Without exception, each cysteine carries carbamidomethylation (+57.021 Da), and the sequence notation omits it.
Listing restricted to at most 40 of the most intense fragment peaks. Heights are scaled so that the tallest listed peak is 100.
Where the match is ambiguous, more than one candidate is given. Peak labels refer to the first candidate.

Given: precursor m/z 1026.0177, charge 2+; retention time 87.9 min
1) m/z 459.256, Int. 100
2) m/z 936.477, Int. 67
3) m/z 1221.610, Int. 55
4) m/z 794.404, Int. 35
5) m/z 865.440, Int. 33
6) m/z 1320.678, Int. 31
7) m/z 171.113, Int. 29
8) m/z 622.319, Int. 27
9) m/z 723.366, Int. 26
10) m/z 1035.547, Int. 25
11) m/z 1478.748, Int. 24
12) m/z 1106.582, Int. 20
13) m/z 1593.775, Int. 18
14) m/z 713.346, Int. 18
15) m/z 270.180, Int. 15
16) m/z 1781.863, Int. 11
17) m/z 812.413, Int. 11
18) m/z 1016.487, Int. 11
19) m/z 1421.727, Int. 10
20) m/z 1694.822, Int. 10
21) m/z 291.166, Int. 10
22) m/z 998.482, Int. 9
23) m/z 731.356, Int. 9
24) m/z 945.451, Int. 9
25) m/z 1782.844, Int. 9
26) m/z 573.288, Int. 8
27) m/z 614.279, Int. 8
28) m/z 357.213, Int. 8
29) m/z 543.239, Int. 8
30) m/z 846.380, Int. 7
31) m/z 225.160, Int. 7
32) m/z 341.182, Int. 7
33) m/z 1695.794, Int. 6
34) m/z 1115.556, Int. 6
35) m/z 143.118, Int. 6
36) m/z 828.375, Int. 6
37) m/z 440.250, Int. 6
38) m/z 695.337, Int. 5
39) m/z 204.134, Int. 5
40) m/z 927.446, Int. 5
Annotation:
204.134 y2+
291.166 y3+
459.256 y5+
622.319 y6+
723.366 y7+
794.404 y8+
865.440 y9+
936.477 y10+
1035.547 y11+
1106.582 y12+
1221.610 y13+
1320.678 y14+
1421.727 y15+
1478.748 y16+
1593.775 y17+
1694.822 y18+
1781.863 y19+
171.113 b2+
270.180 b3+
357.213 b4+
573.288 b6+
731.356 b8+
945.451 b10+
1016.487 b11+
1115.556 b12+
440.250 b5-H2O+
713.346 b8-H2O+
812.413 b9-H2O+
927.446 b10-H2O+
998.482 b11-H2O+
143.118 a2+
Best hit: VAVSTDGTVDAVAAATYPASGK, probability 0.99
Chemical formula: C88H143N23O33 | Calculated mass: 2050.0219 Da | Precursor mass error: -0.5 ppm | Bonds covered: 18 of 21 | Neutral mass: 2050.021 Da

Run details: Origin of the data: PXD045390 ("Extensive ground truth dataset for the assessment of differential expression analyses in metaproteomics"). The digestion used trypsin. Instrument: Orbitrap Exploris 480 (fragmentation by HCD).